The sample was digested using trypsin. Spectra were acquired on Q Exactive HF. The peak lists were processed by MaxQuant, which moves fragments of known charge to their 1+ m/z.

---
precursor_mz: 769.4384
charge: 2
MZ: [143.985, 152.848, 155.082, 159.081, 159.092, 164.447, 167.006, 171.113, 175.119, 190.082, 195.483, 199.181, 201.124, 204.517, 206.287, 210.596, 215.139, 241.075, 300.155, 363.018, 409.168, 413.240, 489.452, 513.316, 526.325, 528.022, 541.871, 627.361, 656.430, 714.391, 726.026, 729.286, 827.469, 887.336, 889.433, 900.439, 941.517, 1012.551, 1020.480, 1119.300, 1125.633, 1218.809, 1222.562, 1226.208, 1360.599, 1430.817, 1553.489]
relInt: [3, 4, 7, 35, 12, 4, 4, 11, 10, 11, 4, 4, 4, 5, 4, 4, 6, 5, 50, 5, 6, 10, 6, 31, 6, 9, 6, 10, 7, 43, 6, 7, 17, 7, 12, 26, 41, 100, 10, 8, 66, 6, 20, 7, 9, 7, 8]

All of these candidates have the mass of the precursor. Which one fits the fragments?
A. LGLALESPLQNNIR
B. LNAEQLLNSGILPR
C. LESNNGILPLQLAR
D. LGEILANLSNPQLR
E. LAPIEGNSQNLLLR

Answer: D
The b and y ion matches total 3 for A, 1 for B, 1 for C, 12 for D and 1 for E.

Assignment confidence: 0.99
Annotation:
b2: 171.113
y1: 175.119
int. LS: 201.124
b3: 300.155
b4: 413.240
y4: 513.316
b5: 526.325
y5: 627.361
y6: 714.391
y7: 827.469
y8: 941.517
y9: 1012.551
y10: 1125.633